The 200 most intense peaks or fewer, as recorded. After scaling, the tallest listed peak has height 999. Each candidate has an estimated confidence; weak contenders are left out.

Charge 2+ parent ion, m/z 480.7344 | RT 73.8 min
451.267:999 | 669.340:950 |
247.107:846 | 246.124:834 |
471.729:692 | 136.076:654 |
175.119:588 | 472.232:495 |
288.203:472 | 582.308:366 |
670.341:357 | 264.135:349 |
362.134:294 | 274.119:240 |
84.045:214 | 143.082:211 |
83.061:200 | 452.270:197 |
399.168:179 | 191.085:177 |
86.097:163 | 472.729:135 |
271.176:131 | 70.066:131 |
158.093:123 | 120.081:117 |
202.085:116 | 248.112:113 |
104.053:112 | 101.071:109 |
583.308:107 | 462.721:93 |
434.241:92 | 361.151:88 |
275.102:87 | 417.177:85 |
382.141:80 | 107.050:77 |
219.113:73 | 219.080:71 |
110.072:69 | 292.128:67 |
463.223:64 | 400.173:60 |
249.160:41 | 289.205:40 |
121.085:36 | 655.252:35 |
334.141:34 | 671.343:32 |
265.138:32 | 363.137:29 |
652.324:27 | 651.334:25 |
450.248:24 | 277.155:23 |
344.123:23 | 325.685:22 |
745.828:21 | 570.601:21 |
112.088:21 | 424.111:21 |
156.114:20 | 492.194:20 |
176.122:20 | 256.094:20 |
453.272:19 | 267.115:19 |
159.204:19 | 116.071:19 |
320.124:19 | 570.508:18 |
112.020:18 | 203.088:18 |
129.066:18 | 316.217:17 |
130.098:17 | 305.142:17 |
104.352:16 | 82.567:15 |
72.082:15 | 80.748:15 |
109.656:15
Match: QYSMYLR
Probability correct: 0.99
Formula: C43H65N11O12S; Theoretical neutral mass: 959.4535 Da; Precursor mass error: +0.8 ppm; Intensity explained: 70%; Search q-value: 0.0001; Precursor neutral mass: 959.454 Da; Residues whose order the peaks leave open: Q1-Y2
Fragment annotation:
ion	m/z
imm Q-NH3	84.045
imm L/I	86.097
a1	101.071
imm M	104.053
imm R-NH3	112.088
imm Y	136.076
y1-NH3	158.093
y1	175.119
y1 isotope	176.122
internal-SM-CO	191.085
internal-SM	219.080
internal-YL-CO	249.160
a2	264.135
a2 isotope	265.138
y2-NH3	271.176
b2-H2O	274.119
b2-NH3	275.102
internal-YL	277.155
y2	288.203
y2 isotope	289.205
b2	292.128
b3-H2O	361.151
b3-NH3	362.134
b3-NH3 isotope	363.137
internal-YSM	382.141
y3-NH3	434.241
y3	451.267
y3 isotope	452.270
y3 2nd isotope	453.272
parent-H2O++	471.729
parent-H2O++ isotope	472.232
parent-H2O++ 2nd isotope	472.729
b4-H2O	492.194
y4	582.308
y4 isotope	583.308
y5-H2O	651.334
b5-H2O	655.252
y5	669.340
y5 isotope	670.341
y5 2nd isotope	671.343

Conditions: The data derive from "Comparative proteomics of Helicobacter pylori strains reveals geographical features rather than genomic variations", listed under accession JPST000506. Sample conditions: organism: Helicobacter pylori. The enzyme used for digestion was trypsin.